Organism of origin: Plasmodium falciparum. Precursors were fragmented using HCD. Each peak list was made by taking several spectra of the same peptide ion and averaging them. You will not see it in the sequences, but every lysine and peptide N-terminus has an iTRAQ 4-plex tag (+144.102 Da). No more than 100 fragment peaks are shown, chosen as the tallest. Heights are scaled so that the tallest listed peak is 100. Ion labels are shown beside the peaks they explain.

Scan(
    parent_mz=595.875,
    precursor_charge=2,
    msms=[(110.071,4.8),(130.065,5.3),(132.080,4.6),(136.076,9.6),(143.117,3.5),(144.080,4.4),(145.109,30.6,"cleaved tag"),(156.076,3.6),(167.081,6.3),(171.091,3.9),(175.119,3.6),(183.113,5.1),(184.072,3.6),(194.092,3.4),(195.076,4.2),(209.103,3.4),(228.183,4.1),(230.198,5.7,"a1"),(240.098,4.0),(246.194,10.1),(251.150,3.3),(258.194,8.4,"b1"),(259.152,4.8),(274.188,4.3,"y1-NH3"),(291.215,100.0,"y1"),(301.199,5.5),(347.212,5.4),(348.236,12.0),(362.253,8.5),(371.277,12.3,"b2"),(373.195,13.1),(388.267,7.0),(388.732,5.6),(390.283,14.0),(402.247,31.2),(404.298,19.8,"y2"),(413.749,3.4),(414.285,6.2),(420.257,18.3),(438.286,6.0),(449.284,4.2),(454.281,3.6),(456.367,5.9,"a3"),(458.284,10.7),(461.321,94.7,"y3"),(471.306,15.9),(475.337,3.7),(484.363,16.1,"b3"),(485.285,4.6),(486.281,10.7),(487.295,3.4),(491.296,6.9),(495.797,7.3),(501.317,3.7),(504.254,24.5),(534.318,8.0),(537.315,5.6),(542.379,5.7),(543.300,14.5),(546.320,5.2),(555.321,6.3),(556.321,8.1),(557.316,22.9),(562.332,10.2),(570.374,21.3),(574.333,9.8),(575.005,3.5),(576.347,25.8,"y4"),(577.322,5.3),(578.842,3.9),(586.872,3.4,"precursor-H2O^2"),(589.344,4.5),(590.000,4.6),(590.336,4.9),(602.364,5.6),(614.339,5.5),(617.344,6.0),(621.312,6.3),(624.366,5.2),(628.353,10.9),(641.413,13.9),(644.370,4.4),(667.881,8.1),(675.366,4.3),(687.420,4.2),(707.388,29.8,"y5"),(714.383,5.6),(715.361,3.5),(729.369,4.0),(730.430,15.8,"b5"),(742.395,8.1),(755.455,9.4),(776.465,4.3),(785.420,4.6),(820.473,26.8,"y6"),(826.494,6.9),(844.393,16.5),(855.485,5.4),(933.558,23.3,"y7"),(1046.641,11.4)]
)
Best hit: IILMDGIK, 99%
Modifications: only the fixed ones
Calculated monoisotopic mass: 1189.7348 Da
Matched intensity: 40%
Bonds covered: 7 of 7
Order not shown by the fragments: none